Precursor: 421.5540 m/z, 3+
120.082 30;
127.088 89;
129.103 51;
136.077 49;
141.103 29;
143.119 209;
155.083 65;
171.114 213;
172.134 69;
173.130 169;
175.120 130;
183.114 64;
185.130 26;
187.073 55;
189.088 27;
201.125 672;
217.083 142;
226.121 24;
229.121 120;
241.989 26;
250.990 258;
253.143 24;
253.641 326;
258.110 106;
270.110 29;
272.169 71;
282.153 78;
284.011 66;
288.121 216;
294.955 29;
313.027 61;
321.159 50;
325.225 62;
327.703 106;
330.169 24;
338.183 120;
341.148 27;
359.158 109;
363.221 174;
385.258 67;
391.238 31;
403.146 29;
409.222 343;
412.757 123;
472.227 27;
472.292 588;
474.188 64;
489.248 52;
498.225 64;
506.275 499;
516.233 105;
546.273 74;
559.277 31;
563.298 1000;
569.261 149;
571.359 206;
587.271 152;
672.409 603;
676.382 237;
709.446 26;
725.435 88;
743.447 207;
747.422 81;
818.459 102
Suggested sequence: DLTDAAIGPAYR
Confidence: 99%
Alternatives: n/a
Modifications: none; Molecular formula: C55H87N15O19; Calculated mass: 1261.6303 Da; Mass error: +7.8 ppm; Explained intensity: 63%; Species: Homo sapiens; Neutral mass: 1261.640 Da
Interpreted peaks:
120.082 30 <?>;
127.088 89 <int GP-CO>;
129.103 51 <?>;
136.077 49 <imm Y>;
141.103 29 <?>;
143.119 209 <int IG-CO>;
155.083 65 <int GP>;
171.114 213 <int IG>;
172.134 69 <?>;
173.130 169 <?>;
175.120 130 <y1>;
183.114 64 <?>;
185.130 26 <int AI>;
187.073 55 <int DA>;
189.088 27 <int TD-CO>;
201.125 672 <a2>;
217.083 142 <int TD>;
226.121 24 <int GPA>;
229.121 120 <b2>;
241.989 26 <?>;
250.990 258 <?>;
253.143 24 <?>;
253.641 326 <y4²⁺>;
258.110 106 <int DAA>;
270.110 29 <int TDA-H2O>;
272.169 71 <?>;
282.153 78 <y5²⁺>;
284.011 66 <?>;
288.121 216 <int TDA>;
294.955 29 <?>;
313.027 61 <?>;
321.159 50 <y2-NH3>;
325.225 62 <?>;
327.703 106 <?>;
330.169 24 <b3>;
338.183 120 <y2>;
341.148 27 <?>;
359.158 109 <int TDAA>;
363.221 174 <?>;
385.258 67 <?>;
391.238 31 <?>;
403.146 29 <?>;
409.222 343 <y3>;
412.757 123 <?>;
472.227 27 <?>;
472.292 588 <?>;
474.188 64 <?>;
489.248 52 <y4-NH3>;
498.225 64 <b5-H2O>;
506.275 499 <y4>;
516.233 105 <b5>;
546.273 74 <y5-NH3>;
559.277 31 <a6>;
563.298 1000 <y5>;
569.261 149 <b6-H2O>;
571.359 206 <?>;
587.271 152 <b6>;
672.409 603 <?>;
676.382 237 <y6>;
709.446 26 <?>;
725.435 88 <?>;
743.447 207 <?>;
747.422 81 <y7>;
818.459 102 <y8>

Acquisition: Organism of origin: Homo sapiens. Protease for the digest: trypsin. Fragmentation = HCD.